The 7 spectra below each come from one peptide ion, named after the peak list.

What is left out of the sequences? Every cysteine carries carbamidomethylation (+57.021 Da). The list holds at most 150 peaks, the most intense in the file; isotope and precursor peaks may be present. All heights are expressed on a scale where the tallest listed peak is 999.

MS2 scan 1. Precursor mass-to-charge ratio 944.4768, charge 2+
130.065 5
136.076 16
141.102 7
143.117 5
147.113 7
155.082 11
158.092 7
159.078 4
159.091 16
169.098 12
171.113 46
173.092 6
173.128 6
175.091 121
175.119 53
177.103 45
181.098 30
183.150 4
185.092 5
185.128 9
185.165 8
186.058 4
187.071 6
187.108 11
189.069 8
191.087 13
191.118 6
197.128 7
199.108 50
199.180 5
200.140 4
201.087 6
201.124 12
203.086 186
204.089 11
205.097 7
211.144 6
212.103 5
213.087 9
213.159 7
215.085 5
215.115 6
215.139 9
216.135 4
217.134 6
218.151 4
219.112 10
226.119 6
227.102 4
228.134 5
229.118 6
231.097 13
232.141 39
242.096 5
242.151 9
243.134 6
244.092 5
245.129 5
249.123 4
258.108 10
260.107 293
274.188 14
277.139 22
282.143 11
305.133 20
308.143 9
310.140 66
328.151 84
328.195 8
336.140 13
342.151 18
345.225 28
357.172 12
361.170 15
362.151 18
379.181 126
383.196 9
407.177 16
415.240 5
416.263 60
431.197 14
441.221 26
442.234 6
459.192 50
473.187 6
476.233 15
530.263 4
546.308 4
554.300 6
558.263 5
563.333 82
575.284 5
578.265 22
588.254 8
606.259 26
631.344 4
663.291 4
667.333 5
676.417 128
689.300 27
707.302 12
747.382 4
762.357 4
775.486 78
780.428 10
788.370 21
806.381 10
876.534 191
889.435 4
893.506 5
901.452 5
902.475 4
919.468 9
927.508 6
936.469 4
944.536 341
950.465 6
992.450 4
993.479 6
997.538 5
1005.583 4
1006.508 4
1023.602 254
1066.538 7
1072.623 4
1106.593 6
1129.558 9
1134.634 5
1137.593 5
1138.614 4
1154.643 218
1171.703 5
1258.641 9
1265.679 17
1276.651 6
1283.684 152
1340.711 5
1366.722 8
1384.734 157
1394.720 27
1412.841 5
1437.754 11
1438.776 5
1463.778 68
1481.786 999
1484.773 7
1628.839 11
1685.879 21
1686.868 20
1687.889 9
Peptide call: AMGFPTEMFTVLFALGR
ID confidence: confident
Intensity explained: 77%
Protein match: Citrate synthase (gltA2, A0ABY3Z882)
Peak identities: 1481.786 y13, 260.107 b3, 1023.602 y9, 1154.643 y10, 876.534 y8, 203.086 b2, 1384.734 y12, 1283.684 y11, 676.417 y6, 379.181 a4, 175.091 a2, 328.151 internal-PTE, 563.333 y5, 775.486 y7, 1463.778 y13-H2O, 310.140 internal-PTE-H2O, 416.263 y4, 175.119 y1, 199.108 internal-PT, 459.192 internal-PTEM, 171.113 internal-LG, 177.103 internal-GF-CO, 232.141 y2, 181.098 internal-PT-H2O, 345.225 y3, 606.259 internal-PTEMF, 1685.879 y15, 1686.868 y15 iso1, 1265.679 y11-H2O, 407.177 b4, 231.097 internal-TE, 336.140 internal-MGF, 201.124 internal-TV, 204.089 b2 iso1, 219.112 internal-FA, 213.087 internal-TE-H2O, 242.151 internal-ALG, 185.128 internal-AL, 189.069 internal-MG, 1366.722 y12-H2O, 328.195 y3-NH3, 185.165 internal-VL-CO, 213.159 internal-VL, 158.092 y1-NH3, 205.097 internal-GF, 217.134 internal-FP-CO, 191.118 internal-FA-CO, 173.128 internal-TV-CO, 215.115 y2-NH3, 245.129 internal-FP, 143.117 internal-LG-CO, 242.096 b3-H2O, 1005.583 y9-H2O, 546.308 y5-NH3, 249.123 internal-FT

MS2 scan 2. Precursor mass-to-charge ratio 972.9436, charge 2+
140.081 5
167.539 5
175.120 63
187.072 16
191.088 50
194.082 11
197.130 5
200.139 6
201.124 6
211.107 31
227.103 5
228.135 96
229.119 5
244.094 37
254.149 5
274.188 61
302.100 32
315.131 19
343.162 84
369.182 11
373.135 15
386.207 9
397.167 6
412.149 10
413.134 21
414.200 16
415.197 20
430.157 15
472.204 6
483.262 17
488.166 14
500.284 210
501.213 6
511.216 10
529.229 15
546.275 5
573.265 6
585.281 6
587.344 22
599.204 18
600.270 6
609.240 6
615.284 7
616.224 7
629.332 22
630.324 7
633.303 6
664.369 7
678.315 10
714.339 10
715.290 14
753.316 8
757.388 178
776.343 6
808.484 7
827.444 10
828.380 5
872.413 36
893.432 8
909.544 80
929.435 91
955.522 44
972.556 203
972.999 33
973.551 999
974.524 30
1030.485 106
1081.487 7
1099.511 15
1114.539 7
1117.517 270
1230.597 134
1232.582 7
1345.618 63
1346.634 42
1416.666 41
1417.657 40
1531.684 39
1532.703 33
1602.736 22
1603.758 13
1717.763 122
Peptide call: VQDADADLSTGDGAEPEVR
ID confidence: confident
Intensity explained: 51%
Protein match: Stage V sporulation protein K (spoVK1, A0ABY3ZAZ5)
Peak identities: 1117.517 y11, 500.284 y4, 757.388 y7, 1230.597 y12, 1717.763 y17, 1030.485 y10, 228.135 b2, 929.435 y9, 343.162 b3, 1345.618 y13, 175.120 y1, 274.188 y2, 1416.666 y14, 1531.684 y15, 244.094 internal-QD, 872.413 y8, 302.100 internal-DAD, 211.107 b2-NH3, 629.332 y5, 1602.736 y16, 315.131 internal-QDA, 483.262 y4-NH3, 187.072 internal-DA, 414.200 b4, 529.229 b5, 430.157 internal-QDAD, 373.135 internal-DADA, 1099.511 y11-H2O, 715.290 b7, 511.216 b5-H2O, 386.207 y3-NH3, 200.139 a2, 600.270 b6, 201.124 internal-LS, 828.380 b8, 229.119 internal-DL, 227.103 internal-EP

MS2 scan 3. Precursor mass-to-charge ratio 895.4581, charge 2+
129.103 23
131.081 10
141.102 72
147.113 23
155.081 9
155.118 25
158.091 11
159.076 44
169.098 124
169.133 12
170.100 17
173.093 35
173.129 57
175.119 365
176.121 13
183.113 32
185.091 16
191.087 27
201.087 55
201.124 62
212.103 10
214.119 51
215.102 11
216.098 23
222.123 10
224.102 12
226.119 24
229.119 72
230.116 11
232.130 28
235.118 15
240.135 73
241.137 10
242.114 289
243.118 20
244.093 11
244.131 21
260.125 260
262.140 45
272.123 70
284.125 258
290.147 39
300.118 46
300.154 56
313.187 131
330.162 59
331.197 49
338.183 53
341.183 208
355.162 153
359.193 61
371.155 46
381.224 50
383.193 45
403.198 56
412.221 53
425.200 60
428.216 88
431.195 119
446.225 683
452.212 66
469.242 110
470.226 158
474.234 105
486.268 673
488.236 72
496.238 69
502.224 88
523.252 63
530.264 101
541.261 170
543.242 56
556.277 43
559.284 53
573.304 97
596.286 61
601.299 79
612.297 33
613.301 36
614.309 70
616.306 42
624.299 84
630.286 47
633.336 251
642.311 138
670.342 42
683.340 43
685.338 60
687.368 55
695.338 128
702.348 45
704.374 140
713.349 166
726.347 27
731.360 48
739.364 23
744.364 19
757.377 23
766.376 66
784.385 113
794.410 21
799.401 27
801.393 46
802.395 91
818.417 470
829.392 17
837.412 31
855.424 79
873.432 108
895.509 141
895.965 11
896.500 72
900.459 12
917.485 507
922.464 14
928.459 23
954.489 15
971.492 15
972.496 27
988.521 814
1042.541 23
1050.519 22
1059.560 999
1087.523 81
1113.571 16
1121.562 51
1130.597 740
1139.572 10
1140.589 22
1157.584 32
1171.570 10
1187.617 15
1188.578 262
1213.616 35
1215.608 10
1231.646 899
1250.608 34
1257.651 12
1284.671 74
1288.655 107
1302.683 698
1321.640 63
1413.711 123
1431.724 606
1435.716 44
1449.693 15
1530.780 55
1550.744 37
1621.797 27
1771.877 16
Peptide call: TGTVEATAAAVNAFPVDR
ID confidence: confident
Intensity explained: 67%
Protein match: Peptidase M16 inactive domain protein (SRIMR7_10005, A0ABY3YWU7)
Peak identities: 1059.560 y10, 1231.646 y12, 988.521 y9, 1130.597 y11, 1302.683 y13, 486.268 y4, 1431.724 y14, 917.485 y8, 818.417 y7, 175.119 y1, 242.114 b3-H2O, 260.125 b3, 633.336 y5, 341.183 b4-H2O, 541.261 b6-H2O, 713.349 b8-H2O, 470.226 b5-H2O, 704.374 y6, 642.311 b7-H2O, 313.187 internal-AAAV, 1413.711 y14-H2O, 784.385 b9-H2O, 469.242 y4-NH3, 873.432 b10, 802.395 b9, 855.424 b10-H2O, 1284.671 y13-H2O, 229.119 internal-VE, 488.236 b5, 201.124 internal-TV, 359.193 b4, 173.129 internal-TV-CO, 300.154 internal-VEA, 1530.780 y15, 201.087 internal-EA, 214.119 internal-VN, 331.197 a4, 731.360 b8, 801.393 y7-NH3, 159.076 b2, 616.306 y5-NH3, 290.147 y2, 173.093 internal-AT, 1157.584 b13, 183.113 internal-TV-H2O, 232.130 a3, 972.496 b11, 226.119 internal-ATA-H2O, 1042.541 y10-NH3, 244.131 internal-ATA, 243.118 b3-H2O iso1, 1113.571 y11-NH3, 971.492 y9-NH3, 954.489 b11-H2O, 176.121 y1 iso1, 900.459 y8-NH3, 158.091 y1-NH3, 215.102 internal-VD, 131.081 a2, 1139.572 b13-H2O, 155.081 internal-AT-H2O

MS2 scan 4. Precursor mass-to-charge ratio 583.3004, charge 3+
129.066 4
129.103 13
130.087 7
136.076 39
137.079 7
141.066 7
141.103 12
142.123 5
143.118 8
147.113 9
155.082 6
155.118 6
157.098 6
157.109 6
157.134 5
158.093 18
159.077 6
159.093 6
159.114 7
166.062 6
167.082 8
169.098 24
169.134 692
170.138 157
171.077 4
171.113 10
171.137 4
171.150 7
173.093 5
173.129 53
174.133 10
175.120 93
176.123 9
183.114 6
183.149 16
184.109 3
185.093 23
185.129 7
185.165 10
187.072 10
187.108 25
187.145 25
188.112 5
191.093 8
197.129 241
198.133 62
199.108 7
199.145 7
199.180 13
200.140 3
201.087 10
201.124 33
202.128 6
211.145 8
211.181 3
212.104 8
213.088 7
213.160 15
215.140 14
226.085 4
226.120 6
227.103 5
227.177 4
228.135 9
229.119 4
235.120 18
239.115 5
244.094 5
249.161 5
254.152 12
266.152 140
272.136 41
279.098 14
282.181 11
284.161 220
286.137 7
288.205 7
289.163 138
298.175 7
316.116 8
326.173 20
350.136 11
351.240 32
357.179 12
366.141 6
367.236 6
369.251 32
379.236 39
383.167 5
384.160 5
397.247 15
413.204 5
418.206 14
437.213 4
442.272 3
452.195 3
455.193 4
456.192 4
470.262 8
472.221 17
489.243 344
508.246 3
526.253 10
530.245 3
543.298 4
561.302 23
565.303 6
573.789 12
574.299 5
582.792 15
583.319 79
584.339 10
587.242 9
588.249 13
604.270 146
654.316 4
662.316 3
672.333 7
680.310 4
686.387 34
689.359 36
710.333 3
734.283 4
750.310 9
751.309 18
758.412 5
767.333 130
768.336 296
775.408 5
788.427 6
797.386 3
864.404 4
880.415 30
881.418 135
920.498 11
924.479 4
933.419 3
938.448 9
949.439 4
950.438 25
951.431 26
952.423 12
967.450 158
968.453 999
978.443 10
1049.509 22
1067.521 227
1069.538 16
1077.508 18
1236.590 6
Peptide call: TISPIDFDAVQASVER
ID confidence: probable
Intensity explained: 13%
Protein match: 3-methyl-2-oxobutanoate dehydrogenase subunit beta (bkdB3, A0ABY3Z2G3)
Peak identities: 197.129 b2-H2O, 284.161 b3-H2O, 175.120 y1, 198.133 b2-H2O iso1, 689.359 y6, 187.145 a2, 561.302 y5, 158.093 y1-NH3, 215.140 b2, 176.123 y1 iso1, 672.333 y6-NH3, 1236.590 y11, 157.109 y1-H2O, 788.427 y7, 543.298 y5-H2O

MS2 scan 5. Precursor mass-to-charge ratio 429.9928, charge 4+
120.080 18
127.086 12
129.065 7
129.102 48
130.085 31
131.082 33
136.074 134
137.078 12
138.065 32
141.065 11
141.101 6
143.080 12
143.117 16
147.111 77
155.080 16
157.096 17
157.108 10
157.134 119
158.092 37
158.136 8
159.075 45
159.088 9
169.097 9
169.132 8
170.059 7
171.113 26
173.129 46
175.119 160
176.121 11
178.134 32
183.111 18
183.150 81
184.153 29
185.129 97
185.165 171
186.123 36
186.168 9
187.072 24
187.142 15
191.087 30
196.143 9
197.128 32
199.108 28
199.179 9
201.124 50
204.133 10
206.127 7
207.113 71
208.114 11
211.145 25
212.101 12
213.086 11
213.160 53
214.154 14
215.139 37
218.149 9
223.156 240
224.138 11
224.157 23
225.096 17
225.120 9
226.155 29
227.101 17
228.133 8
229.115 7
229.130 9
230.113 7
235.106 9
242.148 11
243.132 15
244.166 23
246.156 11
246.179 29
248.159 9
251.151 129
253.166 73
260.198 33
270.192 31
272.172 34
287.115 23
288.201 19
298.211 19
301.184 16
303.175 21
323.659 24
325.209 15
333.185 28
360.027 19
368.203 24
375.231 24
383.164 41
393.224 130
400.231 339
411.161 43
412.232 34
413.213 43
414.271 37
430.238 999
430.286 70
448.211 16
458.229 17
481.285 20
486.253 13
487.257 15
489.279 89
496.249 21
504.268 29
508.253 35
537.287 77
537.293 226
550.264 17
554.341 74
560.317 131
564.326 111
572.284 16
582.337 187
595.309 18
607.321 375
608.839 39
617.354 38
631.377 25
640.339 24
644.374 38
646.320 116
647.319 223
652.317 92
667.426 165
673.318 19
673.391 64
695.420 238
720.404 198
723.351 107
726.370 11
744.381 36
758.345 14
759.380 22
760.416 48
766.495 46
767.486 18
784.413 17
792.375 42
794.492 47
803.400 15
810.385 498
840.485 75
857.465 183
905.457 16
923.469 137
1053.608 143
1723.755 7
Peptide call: IRPGGTLVISADHPGAR
ID confidence: confident
Intensity explained: 30%
Protein match: UDP-N-acetylmuramate--L-alanine ligase (murC, A0ABY3YWV4)
Peak identities: 810.385 y8, 400.231 y4, 695.420 b7, 582.337 b6, 667.426 a7, 175.119 y1, 923.469 y9, 564.326 b6-H2O, 723.351 y7, 652.317 y6, 537.287 y5, 554.341 a6, 253.166 b2-NH3, 794.492 b8, 766.495 a8, 411.161 internal-SADH, 792.375 y8-H2O, 158.092 y1-NH3, 270.192 b2, 368.203 internal-RPGG, 303.175 y3, 481.285 b5, 905.457 y9-H2O, 212.101 internal-PGG, 127.086 b2-NH3++, 176.121 y1 iso1, 246.156 y2, 157.108 y1-H2O, 229.130 y2-NH3

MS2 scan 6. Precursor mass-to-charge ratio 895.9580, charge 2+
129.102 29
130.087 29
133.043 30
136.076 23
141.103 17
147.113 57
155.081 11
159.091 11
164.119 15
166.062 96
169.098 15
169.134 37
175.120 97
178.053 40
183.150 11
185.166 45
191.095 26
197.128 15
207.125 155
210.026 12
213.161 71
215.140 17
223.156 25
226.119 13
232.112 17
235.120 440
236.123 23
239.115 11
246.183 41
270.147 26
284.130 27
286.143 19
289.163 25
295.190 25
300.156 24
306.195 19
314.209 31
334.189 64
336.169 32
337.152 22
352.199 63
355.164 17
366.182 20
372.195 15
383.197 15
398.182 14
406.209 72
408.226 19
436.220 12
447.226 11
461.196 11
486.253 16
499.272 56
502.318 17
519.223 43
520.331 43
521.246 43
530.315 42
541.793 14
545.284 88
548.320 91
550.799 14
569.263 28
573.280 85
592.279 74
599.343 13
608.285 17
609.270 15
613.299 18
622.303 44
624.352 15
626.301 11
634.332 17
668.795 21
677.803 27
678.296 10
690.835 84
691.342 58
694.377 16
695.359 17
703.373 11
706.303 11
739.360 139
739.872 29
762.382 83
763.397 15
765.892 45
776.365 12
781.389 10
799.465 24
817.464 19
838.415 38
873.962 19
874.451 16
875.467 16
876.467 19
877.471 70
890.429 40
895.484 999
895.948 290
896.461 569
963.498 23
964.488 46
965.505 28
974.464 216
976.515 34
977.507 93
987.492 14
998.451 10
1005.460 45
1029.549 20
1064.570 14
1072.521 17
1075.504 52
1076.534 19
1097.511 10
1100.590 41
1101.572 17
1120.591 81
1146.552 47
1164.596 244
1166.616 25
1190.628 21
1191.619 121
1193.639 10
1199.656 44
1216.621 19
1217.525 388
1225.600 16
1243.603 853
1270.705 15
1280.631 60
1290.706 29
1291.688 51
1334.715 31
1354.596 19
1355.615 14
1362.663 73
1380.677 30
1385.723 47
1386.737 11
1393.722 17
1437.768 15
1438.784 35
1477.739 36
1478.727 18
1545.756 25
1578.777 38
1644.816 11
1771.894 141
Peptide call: VLTPHPATPDAVADCVK
ID confidence: confident
Intensity explained: 33%
Protein match: Polyphosphate glucokinase (ppgK, A0ABY3YZ11)
Peak identities: 1243.603 y12, 974.464 y9, 739.360 y14++, 548.320 b5, 690.835 y13++, 762.382 y7, 592.279 y5, 1362.663 y13-H2O, 406.209 y3, 213.161 b2, 691.342 y13++ iso1, 147.113 y1, 1075.504 y10, 1385.723 b14, 1146.552 y11, 185.166 a2, 622.303 y12++, 1199.656 b12, 520.331 a5, 521.246 y4, 530.315 b5-H2O, 1100.590 b11, 246.183 y2, 1578.777 y15, 1477.739 y14, 336.169 internal-TPH, 314.209 b3, 133.043 C(cam) immonium, 1380.677 y13, 129.102 y1-H2O, 130.087 y1-NH3, 569.263 internal-PDAVAD, 270.147 internal-PAT, 1545.756 b15, 799.465 b8-H2O, 1029.549 b10, 817.464 b8, 286.143 internal-DAV, 613.299 y12-H2O++, 1225.600 y12-H2O, 383.197 internal-PDAV, 1270.705 b13, 541.793 b11-H2O++, 550.799 b11++, 1644.816 b16, 1386.737 b14 iso1, 781.389 y15-NH3++

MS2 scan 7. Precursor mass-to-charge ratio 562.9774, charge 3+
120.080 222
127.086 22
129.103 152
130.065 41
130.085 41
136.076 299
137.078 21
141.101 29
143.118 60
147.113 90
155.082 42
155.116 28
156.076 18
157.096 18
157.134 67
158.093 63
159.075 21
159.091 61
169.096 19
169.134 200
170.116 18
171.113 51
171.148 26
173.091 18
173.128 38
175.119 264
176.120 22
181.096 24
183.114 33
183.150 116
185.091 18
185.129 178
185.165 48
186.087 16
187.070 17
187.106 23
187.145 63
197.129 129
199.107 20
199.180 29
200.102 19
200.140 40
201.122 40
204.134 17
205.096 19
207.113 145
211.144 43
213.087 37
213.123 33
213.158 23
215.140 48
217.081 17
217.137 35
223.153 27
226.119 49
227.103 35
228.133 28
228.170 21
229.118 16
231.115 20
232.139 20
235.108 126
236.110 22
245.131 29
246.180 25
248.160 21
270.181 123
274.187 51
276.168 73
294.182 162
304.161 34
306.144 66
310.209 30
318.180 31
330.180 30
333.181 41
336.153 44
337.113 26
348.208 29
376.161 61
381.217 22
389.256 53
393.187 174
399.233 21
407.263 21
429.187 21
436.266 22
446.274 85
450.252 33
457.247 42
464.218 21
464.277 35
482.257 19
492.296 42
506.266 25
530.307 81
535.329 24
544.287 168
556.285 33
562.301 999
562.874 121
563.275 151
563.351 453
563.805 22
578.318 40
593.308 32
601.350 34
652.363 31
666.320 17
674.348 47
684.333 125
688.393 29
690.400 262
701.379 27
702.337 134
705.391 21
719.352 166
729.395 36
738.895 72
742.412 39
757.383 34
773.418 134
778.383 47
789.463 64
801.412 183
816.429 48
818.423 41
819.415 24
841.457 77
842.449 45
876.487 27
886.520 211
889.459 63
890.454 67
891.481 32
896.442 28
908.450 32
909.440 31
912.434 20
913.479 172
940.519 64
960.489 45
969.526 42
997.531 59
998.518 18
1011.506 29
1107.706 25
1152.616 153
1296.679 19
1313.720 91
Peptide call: IRDESTVPVIMLSAR
ID confidence: probable
Intensity explained: 16%
Protein match: Transcriptional regulatory protein CseB (cseB, A0ABY3Z180)
Peak identities: 175.119 y1, 690.400 y6, 886.520 y8, 801.412 b7, 702.337 b6, 773.418 a7, 684.333 b6-H2O, 446.274 y4, 789.463 y7, 158.093 y1-NH3, 997.531 b9, 674.348 a6, 127.086 b2-NH3++

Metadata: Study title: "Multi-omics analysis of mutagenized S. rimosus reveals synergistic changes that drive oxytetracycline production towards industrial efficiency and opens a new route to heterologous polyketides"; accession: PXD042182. Taxonomy: Streptomyces rimosus subsp. rimosus. The proteins had been digested by trypsin. The measurements were made on Q Exactive HF. Note that fragments of known charge are reported as if singly charged.